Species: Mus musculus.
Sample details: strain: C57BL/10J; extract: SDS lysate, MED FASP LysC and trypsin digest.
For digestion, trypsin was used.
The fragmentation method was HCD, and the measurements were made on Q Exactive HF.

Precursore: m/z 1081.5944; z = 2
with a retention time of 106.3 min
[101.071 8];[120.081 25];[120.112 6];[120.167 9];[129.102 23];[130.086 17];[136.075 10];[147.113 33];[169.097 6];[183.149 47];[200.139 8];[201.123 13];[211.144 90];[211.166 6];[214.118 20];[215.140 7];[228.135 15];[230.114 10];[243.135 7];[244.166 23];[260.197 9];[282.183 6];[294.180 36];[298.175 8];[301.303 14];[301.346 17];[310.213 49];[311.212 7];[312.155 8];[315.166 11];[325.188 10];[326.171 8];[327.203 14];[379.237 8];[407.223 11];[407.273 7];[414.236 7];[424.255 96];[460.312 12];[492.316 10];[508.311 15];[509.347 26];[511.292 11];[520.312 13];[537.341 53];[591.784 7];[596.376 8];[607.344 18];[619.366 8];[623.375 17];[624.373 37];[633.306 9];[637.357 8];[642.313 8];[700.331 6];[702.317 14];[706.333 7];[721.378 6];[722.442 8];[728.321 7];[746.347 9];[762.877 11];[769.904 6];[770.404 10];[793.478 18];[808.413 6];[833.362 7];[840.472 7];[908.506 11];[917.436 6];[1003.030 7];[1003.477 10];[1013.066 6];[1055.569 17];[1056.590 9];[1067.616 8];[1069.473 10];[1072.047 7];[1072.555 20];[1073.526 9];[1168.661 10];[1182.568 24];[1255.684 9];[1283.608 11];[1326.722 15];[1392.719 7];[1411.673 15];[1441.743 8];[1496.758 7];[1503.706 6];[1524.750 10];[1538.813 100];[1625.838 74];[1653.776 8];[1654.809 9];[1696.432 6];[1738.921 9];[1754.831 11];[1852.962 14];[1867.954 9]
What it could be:
* PLVNISPDASLFDAVYSLIK (0.99)
Monoisotopic mass: 2161.1671 Da | Mass error: +3.3 ppm | Bond coverage: 17 of 19 | Organism: Mus musculus
Fragment matches:
m/z 120.08: immonium F
m/z 129.10: y1-H2O
m/z 130.09: y1-NH3
m/z 136.08: immonium Y
m/z 147.11: y1
m/z 183.15: a2
m/z 200.14: int. NI-CO
m/z 201.12: int. IS
m/z 211.14: b2
m/z 214.12: int. VN
m/z 228.14: int. NI
m/z 260.20: y2
m/z 298.18: int. ISP
m/z 310.21: b3
m/z 315.17: int. NIS
m/z 327.20: int. LVN
m/z 407.22: b4-NH3
m/z 414.24: int. VNIS
m/z 424.26: b4
m/z 460.31: y4
m/z 509.35: a5
m/z 520.31: b5-NH3
m/z 537.34: b5
m/z 596.38: a6
m/z 607.34: b6-NH3
m/z 623.38: y5
m/z 624.37: b6
m/z 721.38: y13++
m/z 722.44: y6
m/z 769.90: y14++
m/z 770.40: y14++ M+1
m/z 793.48: y7
m/z 908.51: y8
m/z 1055.57: y9
m/z 1168.66: y10
m/z 1255.68: y11
m/z 1326.72: y12
m/z 1441.74: y13
m/z 1538.81: y14
m/z 1625.84: y15
m/z 1738.92: y16
m/z 1852.96: y17